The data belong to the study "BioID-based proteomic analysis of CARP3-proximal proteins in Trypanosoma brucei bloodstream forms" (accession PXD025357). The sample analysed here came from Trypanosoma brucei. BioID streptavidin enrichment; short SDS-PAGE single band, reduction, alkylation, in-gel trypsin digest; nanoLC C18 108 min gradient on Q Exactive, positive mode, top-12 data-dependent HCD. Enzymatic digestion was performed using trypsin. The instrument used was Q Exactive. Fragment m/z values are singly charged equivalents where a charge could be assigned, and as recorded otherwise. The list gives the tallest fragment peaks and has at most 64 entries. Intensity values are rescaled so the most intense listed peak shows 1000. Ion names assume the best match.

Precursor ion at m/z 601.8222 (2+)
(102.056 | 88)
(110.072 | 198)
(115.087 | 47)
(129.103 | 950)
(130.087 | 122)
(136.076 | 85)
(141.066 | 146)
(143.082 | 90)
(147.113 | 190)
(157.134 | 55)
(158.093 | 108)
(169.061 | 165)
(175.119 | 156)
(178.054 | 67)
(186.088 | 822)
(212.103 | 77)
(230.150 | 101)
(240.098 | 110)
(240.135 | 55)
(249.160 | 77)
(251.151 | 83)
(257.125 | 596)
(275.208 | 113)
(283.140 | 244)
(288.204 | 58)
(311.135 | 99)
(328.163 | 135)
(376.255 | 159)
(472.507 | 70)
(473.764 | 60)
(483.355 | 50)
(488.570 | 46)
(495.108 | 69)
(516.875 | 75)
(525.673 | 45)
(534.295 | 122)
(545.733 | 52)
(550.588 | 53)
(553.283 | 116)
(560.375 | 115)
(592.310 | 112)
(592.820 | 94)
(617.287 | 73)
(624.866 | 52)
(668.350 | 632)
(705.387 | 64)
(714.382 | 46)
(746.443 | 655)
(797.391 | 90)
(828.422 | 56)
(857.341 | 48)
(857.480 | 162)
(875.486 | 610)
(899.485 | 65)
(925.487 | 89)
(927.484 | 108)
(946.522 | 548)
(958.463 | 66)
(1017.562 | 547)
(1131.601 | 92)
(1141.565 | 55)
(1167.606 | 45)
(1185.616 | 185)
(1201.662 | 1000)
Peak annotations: 147.11 = y1 +K; 275.21 = y2 +K; 376.26 = y3 +T; 560.38 = y5 +AL; 746.44 = y7 +GE; 875.49 = y8 +E; 946.52 = y9 +A; 473.76 = y9++; 1017.56 = y10 +A; 1131.60 = y11 +N; 186.09 = b2 +AN; 257.13 = b3 +A; 328.16 = b4 +A; 129.10 = y1-H2O; 130.09 = y1-NH3; 857.48 = y8-H2O; 169.06 = b2-NH3; 240.10 = b3-NH3; 311.14 = b4-NH3; 158.09 = a2; 592.82 = parent-H2O++; 115.09 = int. AA-CO; 143.08 = int. AA; 230.15 = int. TK; 102.06 = immonium E
Peptide candidates:
1. ANAAEGEALTKK, 0.99
Mods: none; Calculated monoisotopic mass: 1201.6303 Da; Precursor error: -0.3 ppm; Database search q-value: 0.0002; Residues whose order the peaks leave open: G6-E7, A8-L9